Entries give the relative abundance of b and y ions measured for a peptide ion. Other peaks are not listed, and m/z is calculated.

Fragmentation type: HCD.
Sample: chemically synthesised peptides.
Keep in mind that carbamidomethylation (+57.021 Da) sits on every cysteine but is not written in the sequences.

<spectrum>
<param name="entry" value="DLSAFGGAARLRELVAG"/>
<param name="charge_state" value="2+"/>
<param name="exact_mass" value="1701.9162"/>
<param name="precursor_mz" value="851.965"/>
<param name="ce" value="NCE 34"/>
<masses>147.076 229.118 246.145 316.150 387.187 492.801 528.320 534.256 556.830 585.341 608.333 644.373 658.875 672.855 694.394 729.397 737.910 757.457 778.931 794.452 814.449 946.474 1169.675 1316.743 1457.786</masses>
<heights>0.03 0.15 0.02 0.12 0.05 0.01 0.02 0.03 0.03 0.04 0.06 0.03 0.12 0.08 0.06 0.07 0.09 0.05 0.07 1.00 0.07 0.03 0.03 0.01 0.02</heights>
<annotation>"y2" "b2" "y3" "b3" "b4" "y9²⁺" "y10²⁺" "b5" "y11²⁺" "y12²⁺" "b12²⁺" "y6" "y13²⁺" "b13²⁺" "y14²⁺" "b14²⁺" "y15²⁺" "y7" "b15²⁺" "y16²⁺" "b16²⁺" "b10" "y12" "y13" "b14"</annotation>
</spectrum>

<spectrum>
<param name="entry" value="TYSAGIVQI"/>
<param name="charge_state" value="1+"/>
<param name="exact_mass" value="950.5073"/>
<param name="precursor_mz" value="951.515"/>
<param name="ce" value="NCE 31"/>
<masses>260.160 265.118 352.150 359.229 480.209 593.293 692.361</masses>
<heights>0.65 0.51 0.33 0.51 0.94 1.00 0.28</heights>
<annotation>"y2" "b2" "b3" "y3" "b5" "b6" "b7"</annotation>
</spectrum>

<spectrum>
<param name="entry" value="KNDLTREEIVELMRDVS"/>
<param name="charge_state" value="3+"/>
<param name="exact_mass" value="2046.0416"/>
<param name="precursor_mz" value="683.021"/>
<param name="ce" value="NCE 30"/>
<masses>106.050 205.118 243.145 358.172 360.689 364.706 425.210 429.227 474.745 476.246 493.749 550.291 572.304 599.825 607.287 664.346 720.371 720.888 738.380 786.409 788.904 845.446 849.413 857.448 864.459 902.959 921.973 948.482 959.981 971.507 986.490 1061.566 1099.574 1190.609 1198.643</masses>
<heights>0.05 0.01 0.03 0.06 0.01 0.01 0.01 0.01 0.02 0.04 0.17 0.19 0.01 0.14 0.15 0.15 0.24 0.05 0.04 0.01 0.12 0.24 0.32 0.02 0.02 0.39 0.04 0.19 1.00 0.05 0.04 0.03 0.05 0.01 0.01</heights>
<annotation>"y1" "y2" "b2" "b3" "y6²⁺" "b6²⁺" "y7²⁺" "b7²⁺" "y8²⁺" "y4" "b8²⁺" "b9²⁺" "b5" "b10²⁺" "y5" "b11²⁺" "y6" "b12²⁺" "y12²⁺" "b13²⁺" "y13²⁺" "y14²⁺" "y7" "b7" "b14²⁺" "y15²⁺" "b15²⁺" "y8" "y16²⁺" "b16²⁺" "b8" "y9" "b9" "y10" "b10"</annotation>
</spectrum>

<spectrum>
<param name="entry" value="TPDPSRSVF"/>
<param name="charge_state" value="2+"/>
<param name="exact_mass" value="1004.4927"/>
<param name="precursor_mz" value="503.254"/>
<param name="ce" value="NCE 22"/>
<masses>166.086 199.108 265.155 314.135 346.690 371.180 404.203 420.714 452.730 508.288 595.320 654.321 692.373 741.353 807.400 840.421 904.452</masses>
<heights>0.27 0.26 0.02 0.44 0.06 0.03 0.23 0.61 1.00 0.02 0.06 0.02 0.80 0.03 0.54 0.22 0.06</heights>
<annotation>"y1" "b2" "y2" "b3" "y6²⁺" "b7²⁺" "y7²⁺" "b8²⁺" "y8²⁺" "y4" "y5" "b6" "y6" "b7" "y7" "b8" "y8"</annotation>
</spectrum>

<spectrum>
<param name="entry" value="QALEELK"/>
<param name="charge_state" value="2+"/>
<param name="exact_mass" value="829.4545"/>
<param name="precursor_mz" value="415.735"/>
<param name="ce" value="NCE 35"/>
<masses>147.113 200.103 260.197 313.187 316.187 389.239 518.282 631.366 684.356 702.403</masses>
<heights>1.00 0.06 0.90 0.05 0.09 0.25 0.92 0.51 0.04 0.14</heights>
<annotation>"y1" "b2" "y2" "b3" "y5²⁺" "y3" "y4" "y5" "b6" "y6"</annotation>
</spectrum>

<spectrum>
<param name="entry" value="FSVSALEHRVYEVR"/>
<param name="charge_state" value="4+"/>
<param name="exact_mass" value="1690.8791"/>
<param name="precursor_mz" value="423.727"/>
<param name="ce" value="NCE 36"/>
<masses>175.119 235.108 274.187 320.179 403.230 411.235 479.764 544.286 566.293 600.828 636.346 665.362 679.862 1027.532</masses>
<heights>0.35 0.06 0.82 0.02 0.02 0.03 0.50 0.20 0.14 0.23 0.23 0.16 1.00 0.03</heights>
<annotation>"y1" "b2" "y2" "y7³⁺" "y3" "y6²⁺" "y7²⁺" "y8²⁺" "y4" "y9²⁺" "y10²⁺" "y5" "y11²⁺" "b9"</annotation>
</spectrum>

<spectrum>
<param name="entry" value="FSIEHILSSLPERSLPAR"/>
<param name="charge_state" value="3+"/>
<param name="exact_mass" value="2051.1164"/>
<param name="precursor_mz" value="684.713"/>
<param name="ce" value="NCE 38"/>
<masses>175.119 235.108 343.209 348.192 350.217 456.293 463.264 477.234 519.806 543.325 563.322 606.838 614.293 663.380 719.922 727.377 788.452 852.973 909.515 925.521 927.493 953.031</masses>
<heights>0.34 0.20 0.07 0.04 0.07 0.03 0.06 0.03 0.04 0.05 0.11 0.34 0.12 1.00 0.78 0.07 0.50 0.39 0.17 0.03 0.03 0.05</heights>
<annotation>"y1" "b2" "y3" "b3" "y6²⁺" "y4" "y8²⁺" "b4" "y9²⁺" "y5" "y10²⁺" "y11²⁺" "b5" "y12²⁺" "y13²⁺" "b6" "y14²⁺" "y15²⁺" "y16²⁺" "y8" "b8" "y17²⁺"</annotation>
</spectrum>

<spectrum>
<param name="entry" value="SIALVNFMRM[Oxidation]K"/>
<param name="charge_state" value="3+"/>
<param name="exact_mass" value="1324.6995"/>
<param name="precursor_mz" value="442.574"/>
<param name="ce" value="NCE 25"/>
<masses>147.113 201.123 272.160 294.148 364.683 421.704 450.249 471.238 516.787 527.780 563.299 581.290 619.841 728.358 842.401 941.470</masses>
<heights>0.01 0.15 0.03 0.01 0.01 0.05 0.01 0.14 0.01 0.14 1.00 0.03 0.01 0.03 0.07 0.03</heights>
<annotation>"y1" "b2" "b3" "y2" "y5²⁺" "y6²⁺" "y3" "y7²⁺" "b9²⁺" "y8²⁺" "y9²⁺" "y4" "y10²⁺" "y5" "y6" "y7"</annotation>
</spectrum>

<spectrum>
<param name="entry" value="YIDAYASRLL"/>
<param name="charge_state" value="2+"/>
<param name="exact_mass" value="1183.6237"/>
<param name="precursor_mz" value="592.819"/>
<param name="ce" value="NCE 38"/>
<masses>132.102 245.186 277.155 392.182 401.287 488.319 559.356 722.420 793.457 908.484 1021.568</masses>
<heights>0.05 0.04 0.12 0.18 0.02 0.11 0.29 0.37 0.55 1.00 0.08</heights>
<annotation>"y1" "y2" "b2" "b3" "y3" "y4" "y5" "y6" "y7" "y8" "y9"</annotation>
</spectrum>